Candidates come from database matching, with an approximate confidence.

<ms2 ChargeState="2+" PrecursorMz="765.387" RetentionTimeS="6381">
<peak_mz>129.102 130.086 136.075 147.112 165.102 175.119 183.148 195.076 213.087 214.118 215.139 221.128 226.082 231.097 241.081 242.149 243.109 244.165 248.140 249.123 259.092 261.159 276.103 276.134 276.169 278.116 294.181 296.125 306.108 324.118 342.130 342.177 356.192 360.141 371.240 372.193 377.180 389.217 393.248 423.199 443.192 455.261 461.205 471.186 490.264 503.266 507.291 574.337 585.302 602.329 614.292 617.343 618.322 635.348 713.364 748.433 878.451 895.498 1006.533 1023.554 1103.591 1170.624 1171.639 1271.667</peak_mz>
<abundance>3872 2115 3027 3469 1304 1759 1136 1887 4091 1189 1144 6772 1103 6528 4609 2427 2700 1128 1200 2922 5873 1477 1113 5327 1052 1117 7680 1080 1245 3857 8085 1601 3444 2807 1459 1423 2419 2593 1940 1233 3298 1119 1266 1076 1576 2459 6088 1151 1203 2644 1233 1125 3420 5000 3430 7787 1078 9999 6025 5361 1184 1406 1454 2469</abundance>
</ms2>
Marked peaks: y1 +K 147.11, y2 +F 294.18, y3 +V 393.25, y4 +N 507.29, y5 +Q 635.35, y6 +L 748.43, y7 +F 895.50, y8 +Q 1023.55, y9 +F 1170.62, y10 +T 1271.67, b2 +EE 259.09, b3 +T 360.14, y1-H2O 129.10, y1-NH3 130.09, y2-H2O 276.17, y4-NH3 490.26, y5-NH3 618.32, y8-NH3 1006.53, b2-H2O 241.08, b3-H2O 342.13, a2 231.10, internal-NV 214.12, internal-TF-CO 221.13, internal-LQ 242.15, internal-QN 243.11, internal-FQ-CO 248.14, internal-TF 249.12, internal-FL 261.16, internal-FQ 276.13, internal-QNV 342.18, internal-LQN 356.19, internal-TFQ 377.18, internal-QFL 389.22, internal-FQF 423.20, internal-LQNV 455.26
Likeliest peptide: EETFQFLQNVFK (99%)
PTMs: none
Chemical formula: C72H104N16O21
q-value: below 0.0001
Protein match: Uncharacterized protein (g.23918, A0A1B6GJA3)

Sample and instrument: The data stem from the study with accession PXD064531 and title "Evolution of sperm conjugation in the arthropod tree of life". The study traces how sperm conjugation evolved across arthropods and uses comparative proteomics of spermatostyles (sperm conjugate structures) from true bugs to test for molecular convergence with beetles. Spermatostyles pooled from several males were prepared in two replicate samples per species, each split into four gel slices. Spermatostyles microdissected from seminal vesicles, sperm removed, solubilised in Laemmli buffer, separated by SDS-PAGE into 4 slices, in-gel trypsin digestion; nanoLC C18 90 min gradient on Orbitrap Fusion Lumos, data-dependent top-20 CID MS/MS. Conditions of this sample: organism: Cuerna striata; material: spermatostyles (pooled from several males); extract: SDS-PAGE gel slice, in-gel tryptic digest; fraction: gel slice 2. The protease here was trypsin. What were the spectra measured on? Orbitrap Fusion Lumos.